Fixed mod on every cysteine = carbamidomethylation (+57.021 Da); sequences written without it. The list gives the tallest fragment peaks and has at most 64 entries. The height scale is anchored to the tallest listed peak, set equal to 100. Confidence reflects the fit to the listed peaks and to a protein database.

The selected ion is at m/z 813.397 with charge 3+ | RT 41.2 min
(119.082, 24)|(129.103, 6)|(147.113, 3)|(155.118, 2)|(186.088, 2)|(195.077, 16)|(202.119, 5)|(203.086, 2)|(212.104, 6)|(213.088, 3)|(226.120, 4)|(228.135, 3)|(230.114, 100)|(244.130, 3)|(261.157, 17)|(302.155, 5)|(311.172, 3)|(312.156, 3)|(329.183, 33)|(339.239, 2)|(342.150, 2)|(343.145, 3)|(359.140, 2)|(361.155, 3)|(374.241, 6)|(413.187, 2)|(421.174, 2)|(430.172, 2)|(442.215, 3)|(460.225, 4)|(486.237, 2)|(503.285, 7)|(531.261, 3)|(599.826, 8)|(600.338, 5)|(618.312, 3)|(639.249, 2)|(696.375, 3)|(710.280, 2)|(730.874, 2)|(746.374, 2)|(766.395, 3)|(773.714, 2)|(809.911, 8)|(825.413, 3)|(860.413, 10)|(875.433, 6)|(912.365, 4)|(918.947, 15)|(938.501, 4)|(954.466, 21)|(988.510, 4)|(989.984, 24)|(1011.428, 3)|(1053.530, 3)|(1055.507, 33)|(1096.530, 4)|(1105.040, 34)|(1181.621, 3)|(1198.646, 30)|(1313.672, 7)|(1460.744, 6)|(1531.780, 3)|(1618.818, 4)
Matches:
#1 TQVMAASMSAFDPLKNQDEINK: 99%
Mods: none; Molecular formula: C103H168N28O36S2; Calculated mass: 2437.1617 Da; Matched intensity: 84%; Cleavages seen: 19 of 21; Protein's organism: Homo sapiens; Precursor neutral mass: 2437.169 Da
Marked peaks: y1 at 147.113, y2 at 261.157, y3 at 374.241, y4 at 503.285, y5 at 618.312, y6 at 746.374, y7 at 860.413, y8 at 988.510, y10 at 1198.646, y10++ at 599.826, y11 at 1313.672, y12 at 1460.744, y12++ at 730.874, y13 at 1531.780, y13++ at 766.395, y14 at 1618.818, y14++ at 809.911, y15++ at 875.433, y16++ at 918.947, y17++ at 954.466, y18++ at 989.984, y19++ at 1055.507, y20++ at 1105.040, b2 at 230.114, b3 at 329.183, b4 at 460.225, b5 at 531.261, y1-H2O at 129.103, y2-NH3 at 244.130, y10-NH3 at 1181.621, y20-NH3++ at 1096.530, b2-H2O at 212.104, b2-NH3 at 213.088, b3-H2O at 311.172, b3-NH3 at 312.156, b4-H2O at 442.215, a2 at 202.119, internal-MA at 203.086, internal-QV at 228.135, internal-VMA at 302.155, internal-PLK at 339.239, internal-MAAS at 361.155, internal-SAFD at 421.174, internal-PLKNQD at 696.375

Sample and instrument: The sample was prepared from Homo sapiens. Precursor fragmentation: HCD.